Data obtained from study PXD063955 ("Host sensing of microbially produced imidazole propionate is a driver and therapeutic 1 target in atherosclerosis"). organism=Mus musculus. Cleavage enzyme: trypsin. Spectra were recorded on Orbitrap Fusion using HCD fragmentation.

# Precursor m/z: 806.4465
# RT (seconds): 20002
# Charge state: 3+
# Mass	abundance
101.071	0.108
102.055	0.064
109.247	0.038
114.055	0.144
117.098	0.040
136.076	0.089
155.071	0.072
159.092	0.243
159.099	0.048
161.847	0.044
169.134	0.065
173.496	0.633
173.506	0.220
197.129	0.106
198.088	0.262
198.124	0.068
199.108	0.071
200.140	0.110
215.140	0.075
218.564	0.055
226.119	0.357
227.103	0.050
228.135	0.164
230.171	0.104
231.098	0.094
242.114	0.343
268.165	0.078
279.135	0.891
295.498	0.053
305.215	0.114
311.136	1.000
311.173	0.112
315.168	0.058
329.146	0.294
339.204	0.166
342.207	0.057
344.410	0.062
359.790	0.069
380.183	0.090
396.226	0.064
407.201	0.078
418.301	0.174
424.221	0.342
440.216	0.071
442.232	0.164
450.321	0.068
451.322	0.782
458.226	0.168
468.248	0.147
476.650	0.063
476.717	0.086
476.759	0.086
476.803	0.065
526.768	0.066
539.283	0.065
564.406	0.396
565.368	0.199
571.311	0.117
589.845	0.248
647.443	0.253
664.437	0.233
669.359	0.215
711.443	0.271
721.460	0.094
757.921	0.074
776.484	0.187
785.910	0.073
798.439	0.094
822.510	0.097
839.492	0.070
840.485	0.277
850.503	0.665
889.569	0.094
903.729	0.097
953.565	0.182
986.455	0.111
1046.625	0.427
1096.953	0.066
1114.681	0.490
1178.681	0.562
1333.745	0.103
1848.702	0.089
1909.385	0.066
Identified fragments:
311.14 b3-H2O+
451.32 y1+
1178.68 y7+
1114.68 y7-CH4SO+
564.41 y2+
242.11 b2+
424.22 b4-H2O+
329.15 b3+
840.49 y4+
711.44 y3+
647.44 y3-CH4SO+
589.85 y7++
669.36 b6+
776.48 y4-CH4SO+
953.57 y5+
458.23 int(NITE)
339.20 int(LPQ)
442.23 b4+
468.25 int(PQLE)
114.06 b1+
305.22 cleaved tag
101.07 immonium Q
889.57 y5-CH4SO+
102.06 immonium E
315.17 int(SIN)
Peptide call: [Acetyl]-AQSINITELNLPQLEM[Oxidation]LK[TMTpro], firm, 99%
Molecular formula: C100[13C]7H182N24[15N]2O34S | Calculated monoisotopic mass: 2416.3208 Da | Error: -1.3 ppm | Bonds covered: 11 of 17 | Species: Mus musculus | Measured neutral mass: 2416.318 Da | Residues the ladder does not order: N5-I6, T7-L11, P12-Q13